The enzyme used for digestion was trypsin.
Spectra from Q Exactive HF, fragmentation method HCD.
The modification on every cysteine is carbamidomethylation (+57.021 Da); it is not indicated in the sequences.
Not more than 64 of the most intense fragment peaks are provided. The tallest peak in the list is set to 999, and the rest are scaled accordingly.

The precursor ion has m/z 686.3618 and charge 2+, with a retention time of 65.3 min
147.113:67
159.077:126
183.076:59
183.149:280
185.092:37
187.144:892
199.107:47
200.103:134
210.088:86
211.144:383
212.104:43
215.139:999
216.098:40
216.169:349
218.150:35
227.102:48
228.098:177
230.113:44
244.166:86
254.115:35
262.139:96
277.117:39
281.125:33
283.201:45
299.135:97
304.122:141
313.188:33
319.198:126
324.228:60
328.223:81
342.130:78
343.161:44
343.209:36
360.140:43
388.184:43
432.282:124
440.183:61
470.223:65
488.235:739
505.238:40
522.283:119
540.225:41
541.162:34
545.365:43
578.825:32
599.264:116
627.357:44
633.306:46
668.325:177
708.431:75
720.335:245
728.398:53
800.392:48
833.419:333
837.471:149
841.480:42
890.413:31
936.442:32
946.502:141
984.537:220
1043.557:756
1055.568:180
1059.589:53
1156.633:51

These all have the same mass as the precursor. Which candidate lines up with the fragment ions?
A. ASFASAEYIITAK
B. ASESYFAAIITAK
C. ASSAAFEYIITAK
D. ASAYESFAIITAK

Candidate C. A count of matched b and y ions gives 8 for A, 6 for B, 11 for C and 7 for D.

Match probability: 99%
Peak identities:
y1	147.113
b2	159.077
y2	218.150
b3-18	228.098
b4-18	299.135
y3	319.198
b5	388.184
y4	432.282
y5	545.365
y6	708.431
y7	837.471
y8	984.537
y9	1055.568